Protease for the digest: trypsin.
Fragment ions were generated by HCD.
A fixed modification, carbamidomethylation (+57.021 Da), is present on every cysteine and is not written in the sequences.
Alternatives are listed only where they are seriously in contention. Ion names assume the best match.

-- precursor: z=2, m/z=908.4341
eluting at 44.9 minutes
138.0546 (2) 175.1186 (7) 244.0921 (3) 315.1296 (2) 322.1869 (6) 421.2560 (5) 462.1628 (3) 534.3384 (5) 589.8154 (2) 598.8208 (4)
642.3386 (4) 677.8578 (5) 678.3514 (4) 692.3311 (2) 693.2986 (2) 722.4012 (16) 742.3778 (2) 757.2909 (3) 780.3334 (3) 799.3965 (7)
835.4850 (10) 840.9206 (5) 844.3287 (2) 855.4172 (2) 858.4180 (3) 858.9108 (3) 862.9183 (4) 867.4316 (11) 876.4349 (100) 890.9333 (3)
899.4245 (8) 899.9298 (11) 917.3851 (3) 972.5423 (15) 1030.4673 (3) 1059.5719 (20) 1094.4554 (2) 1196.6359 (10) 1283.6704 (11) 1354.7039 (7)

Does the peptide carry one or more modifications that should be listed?
Yes, it carries oxidation on M2.

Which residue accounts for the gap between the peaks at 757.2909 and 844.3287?
That is a gap of 87.0378, so it matches serine (S) (residue mass 87.0320).

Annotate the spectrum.
y1 175.1186
internal NE 244.0921
internal NEA 315.1296
y2 322.1869
y3 421.2560
b4 462.1628
y4 534.3384
y10-H2O^2 589.8154
y10^2 598.8208
y11^2 642.3386
y12^2 677.8578
b7-CH4SO 693.2986
y6 722.4012
y13^2 742.3778
b7 757.2909
y14^2 799.3965
y7 835.4850
b8 844.3287
precursor-CH4SO^2 876.4349
precursor-H2O^2 899.4245
precursor-NH3^2 899.9298
b9-CH4SO 917.3851
y8 972.5423
b10-CH4SO 1030.4673
y9 1059.5719
b10 1094.4554
y10 1196.6359
y11 1283.6704
y12 1354.7039

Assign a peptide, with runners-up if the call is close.
AM[+15.9949]NEASHSHLGMLVFR
Match probability: 99%